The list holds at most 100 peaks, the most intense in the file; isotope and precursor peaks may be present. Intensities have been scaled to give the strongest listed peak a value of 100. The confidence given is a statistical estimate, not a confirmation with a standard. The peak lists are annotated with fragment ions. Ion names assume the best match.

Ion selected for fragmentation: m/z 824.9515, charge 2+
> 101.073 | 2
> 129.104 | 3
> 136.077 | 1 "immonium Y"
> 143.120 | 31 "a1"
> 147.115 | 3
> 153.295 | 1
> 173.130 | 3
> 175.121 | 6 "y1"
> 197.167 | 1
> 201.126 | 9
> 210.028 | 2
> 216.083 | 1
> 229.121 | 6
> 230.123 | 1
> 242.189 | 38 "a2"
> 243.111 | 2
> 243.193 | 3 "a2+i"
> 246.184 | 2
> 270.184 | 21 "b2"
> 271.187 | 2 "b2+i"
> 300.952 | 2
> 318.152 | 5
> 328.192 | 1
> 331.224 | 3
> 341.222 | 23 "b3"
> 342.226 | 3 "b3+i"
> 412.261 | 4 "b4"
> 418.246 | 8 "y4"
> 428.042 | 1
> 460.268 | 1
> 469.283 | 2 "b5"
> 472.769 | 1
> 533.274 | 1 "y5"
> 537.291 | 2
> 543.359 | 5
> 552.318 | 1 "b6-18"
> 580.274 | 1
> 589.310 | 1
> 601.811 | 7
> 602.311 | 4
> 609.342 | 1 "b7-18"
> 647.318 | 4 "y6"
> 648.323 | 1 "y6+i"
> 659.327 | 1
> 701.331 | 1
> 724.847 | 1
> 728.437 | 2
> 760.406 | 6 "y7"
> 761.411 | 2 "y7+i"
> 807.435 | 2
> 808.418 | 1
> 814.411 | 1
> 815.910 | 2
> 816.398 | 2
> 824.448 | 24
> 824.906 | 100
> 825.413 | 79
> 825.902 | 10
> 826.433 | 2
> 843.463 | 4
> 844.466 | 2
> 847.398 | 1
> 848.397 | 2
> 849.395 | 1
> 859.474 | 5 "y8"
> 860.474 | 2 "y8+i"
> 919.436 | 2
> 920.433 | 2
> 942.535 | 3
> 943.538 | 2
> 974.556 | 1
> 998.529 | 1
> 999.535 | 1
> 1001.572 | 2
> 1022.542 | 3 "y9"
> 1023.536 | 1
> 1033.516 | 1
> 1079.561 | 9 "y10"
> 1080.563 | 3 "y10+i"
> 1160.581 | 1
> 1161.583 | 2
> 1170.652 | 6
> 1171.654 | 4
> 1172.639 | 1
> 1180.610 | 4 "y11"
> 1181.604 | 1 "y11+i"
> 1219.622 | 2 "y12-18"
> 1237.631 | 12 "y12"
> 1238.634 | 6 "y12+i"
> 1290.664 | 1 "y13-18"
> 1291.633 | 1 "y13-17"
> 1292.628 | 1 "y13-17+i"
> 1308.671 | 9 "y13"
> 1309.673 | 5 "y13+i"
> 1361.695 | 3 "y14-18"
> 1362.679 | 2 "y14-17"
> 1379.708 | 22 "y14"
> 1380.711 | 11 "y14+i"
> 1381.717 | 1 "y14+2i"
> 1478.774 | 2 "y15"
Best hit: [Carbamidomethyl]-IVAAGTGYVLNDGSVR
Estimated probability: 85%
Other candidates: anything else [15%]
Mods: carbamidomethylation on the N-terminus; Molecular formula: C71H117N21O24; Calculated mass: 1647.8580 Da; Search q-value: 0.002

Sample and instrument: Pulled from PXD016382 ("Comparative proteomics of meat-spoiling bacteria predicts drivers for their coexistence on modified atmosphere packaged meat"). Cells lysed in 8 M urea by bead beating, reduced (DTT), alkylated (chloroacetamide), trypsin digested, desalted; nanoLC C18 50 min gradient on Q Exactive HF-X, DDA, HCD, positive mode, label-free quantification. Sample conditions: material: bacterial cells; medium: meat simulation medium; time: exponential growth phase. Proteins were cut into peptides with trypsin. Note that the data were acquired on Q Exactive HF-X with HCD fragmentation.